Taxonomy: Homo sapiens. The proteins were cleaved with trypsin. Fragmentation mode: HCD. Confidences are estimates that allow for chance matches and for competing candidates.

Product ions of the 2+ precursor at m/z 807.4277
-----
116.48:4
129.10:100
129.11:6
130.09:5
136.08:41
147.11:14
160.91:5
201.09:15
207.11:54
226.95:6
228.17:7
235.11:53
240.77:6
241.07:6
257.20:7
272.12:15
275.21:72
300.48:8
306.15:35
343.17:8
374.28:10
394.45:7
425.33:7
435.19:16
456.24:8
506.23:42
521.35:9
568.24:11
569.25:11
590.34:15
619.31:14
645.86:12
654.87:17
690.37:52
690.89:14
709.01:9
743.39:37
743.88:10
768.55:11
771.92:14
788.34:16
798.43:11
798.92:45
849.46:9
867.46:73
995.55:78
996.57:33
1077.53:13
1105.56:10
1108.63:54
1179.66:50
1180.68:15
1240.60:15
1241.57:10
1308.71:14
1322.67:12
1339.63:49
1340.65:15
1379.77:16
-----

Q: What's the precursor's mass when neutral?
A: (m/z − 1.00728) × 2 = 1612.841 Da.

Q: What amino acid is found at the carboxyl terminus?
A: K = lysine.

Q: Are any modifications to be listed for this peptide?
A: Modifications to report: none.

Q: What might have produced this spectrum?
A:
- AYAEALKENSYVKK: 99%

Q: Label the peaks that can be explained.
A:
129.10,y1-18
995.55,y8
867.46,y7
275.21,y2
207.11,a2
1108.63,y9
235.11,b2
690.37,y12^2+
1179.66,y10
1339.63,b12
798.92,prec-17^2+
506.23,b5
136.08,imm Y
306.15,b3
654.87,y11^2+
435.19,b4
1379.77,y12
590.34,y10^2+
1240.60,b11
272.12,internal-AEA
201.09,internal-AE
1308.71,y11
771.92,y13^2+
147.11,y1
619.31,b6
1077.53,b10
645.86,y11-18^2+
798.43,prec-18^2+
374.28,y3
849.46,y7-18
257.20,y2-18
228.17,internal-VK
130.09,y1-17

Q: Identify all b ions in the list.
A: b2, b3, b4, b5, b6, b10, b11 and b12.

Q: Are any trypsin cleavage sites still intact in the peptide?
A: 2 left uncut: after K7 and K13.